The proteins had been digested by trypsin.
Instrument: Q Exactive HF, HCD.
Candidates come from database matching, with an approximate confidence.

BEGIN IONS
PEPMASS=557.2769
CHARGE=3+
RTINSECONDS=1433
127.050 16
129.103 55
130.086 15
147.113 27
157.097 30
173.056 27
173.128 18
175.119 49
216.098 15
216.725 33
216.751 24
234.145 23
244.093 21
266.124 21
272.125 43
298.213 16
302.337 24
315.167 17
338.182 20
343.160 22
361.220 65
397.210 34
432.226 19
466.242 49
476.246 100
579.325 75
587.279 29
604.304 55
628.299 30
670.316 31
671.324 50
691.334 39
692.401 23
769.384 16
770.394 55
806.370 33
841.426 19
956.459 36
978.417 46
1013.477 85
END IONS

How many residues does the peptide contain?
Peptide length = 15 residues.

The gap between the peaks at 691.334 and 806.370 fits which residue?
Here the gap is 115.036, a match for aspartate (D) with its residue mass of 115.027.

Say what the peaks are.
175.119: y1+
361.220: y3+
476.246: y4+
604.304: y5+
691.334: y6+
806.370: y7+
978.417: y9+
338.182: b3+
466.242: b4+
579.325: b5+
692.401: b6+
587.279: y5-NH3+
173.128: a2+
173.056: internal GD
216.098: internal SQ
244.093: internal QD
266.124: internal HQ

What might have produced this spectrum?
TVHQLLGDDSQDSVR (99%)

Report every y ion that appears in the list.
y1, y3, y4, y5, y6, y7 and y9.

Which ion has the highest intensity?
At m/z 476.246: y4+, corresponding to the last 4 residues (DSVR), charge 1+.